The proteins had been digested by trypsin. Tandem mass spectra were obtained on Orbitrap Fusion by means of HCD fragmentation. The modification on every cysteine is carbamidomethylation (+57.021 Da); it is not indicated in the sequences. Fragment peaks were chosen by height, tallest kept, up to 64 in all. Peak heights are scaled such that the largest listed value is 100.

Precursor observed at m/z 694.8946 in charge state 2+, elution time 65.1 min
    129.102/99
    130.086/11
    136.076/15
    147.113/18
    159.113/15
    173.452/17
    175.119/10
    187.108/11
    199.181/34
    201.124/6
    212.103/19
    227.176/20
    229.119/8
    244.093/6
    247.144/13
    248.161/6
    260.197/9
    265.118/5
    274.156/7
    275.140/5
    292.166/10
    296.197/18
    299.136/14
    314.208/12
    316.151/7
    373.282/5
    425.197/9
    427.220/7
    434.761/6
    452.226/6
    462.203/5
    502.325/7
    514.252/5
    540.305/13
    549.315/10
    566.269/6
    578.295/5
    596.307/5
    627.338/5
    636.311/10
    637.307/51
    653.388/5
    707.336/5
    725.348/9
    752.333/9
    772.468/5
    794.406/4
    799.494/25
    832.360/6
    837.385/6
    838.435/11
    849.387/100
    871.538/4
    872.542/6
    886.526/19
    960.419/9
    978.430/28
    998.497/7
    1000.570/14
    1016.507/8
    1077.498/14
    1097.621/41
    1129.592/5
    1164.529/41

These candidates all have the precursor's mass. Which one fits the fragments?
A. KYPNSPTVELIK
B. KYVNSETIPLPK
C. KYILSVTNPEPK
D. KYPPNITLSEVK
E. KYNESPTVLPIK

A fits best. Count of matched b and y ions: 12 for A, 4 for B, 4 for C, 5 for D and 6 for E.

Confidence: confident
Peaks accounted for: 129.102 y1-H2O; 130.086 y1-NH3; 136.076 Imm-Y; 147.113 y1; 260.197 y2; 274.156 b2-H2O; 275.140 b2-NH3; 292.166 b2; 299.136 internal PNS; 373.282 y3; 427.220 internal PTVE; 434.761 y8-H2O++; 502.325 y4; 540.305 y10-H2O++; 549.315 y10++; 596.307 internal PNSPTV; 653.388 internal PTVELI; 799.494 y7; 886.526 y8; 998.497 b9-H2O; 1000.570 y9; 1016.507 b9; 1097.621 y10; 1129.592 b10